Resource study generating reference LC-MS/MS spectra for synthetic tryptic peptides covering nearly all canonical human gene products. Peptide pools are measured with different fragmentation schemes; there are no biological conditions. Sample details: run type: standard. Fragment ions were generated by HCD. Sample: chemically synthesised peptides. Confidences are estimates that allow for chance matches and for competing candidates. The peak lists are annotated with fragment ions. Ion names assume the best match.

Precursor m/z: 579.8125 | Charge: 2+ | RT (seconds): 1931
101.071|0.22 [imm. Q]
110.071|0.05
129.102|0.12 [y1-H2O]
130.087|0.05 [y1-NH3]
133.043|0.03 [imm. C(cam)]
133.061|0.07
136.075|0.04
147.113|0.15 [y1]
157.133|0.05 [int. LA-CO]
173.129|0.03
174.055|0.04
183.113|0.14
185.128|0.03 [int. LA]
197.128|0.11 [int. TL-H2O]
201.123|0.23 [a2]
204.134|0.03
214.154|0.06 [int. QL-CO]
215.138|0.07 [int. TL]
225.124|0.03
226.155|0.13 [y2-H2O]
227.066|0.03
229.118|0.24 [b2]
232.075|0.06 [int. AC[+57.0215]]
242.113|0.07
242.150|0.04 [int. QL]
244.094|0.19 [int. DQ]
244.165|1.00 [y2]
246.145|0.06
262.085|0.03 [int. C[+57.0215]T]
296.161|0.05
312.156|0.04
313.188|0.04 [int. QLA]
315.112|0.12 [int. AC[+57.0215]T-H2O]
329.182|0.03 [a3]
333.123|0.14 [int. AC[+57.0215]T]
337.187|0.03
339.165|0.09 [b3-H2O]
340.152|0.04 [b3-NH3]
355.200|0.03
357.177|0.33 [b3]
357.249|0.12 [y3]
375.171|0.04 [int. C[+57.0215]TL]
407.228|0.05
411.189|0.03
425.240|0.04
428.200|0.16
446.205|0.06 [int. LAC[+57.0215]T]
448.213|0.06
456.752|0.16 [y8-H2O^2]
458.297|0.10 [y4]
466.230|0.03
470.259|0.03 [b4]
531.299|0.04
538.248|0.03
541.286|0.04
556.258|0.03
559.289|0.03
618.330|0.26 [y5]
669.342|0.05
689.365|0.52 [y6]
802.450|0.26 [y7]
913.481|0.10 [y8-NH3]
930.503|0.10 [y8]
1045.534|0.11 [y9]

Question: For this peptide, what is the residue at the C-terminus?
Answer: Lysine, K.

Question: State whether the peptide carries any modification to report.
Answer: Yes, the following: carbamidomethylation on C6.

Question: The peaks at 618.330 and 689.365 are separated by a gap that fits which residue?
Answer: The gap equals 71.035 and corresponds to alanine (A), which has a residue mass of 71.037.

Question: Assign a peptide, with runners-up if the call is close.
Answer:
  LDQLAC[+57.0215]TLPK | very strong, 99%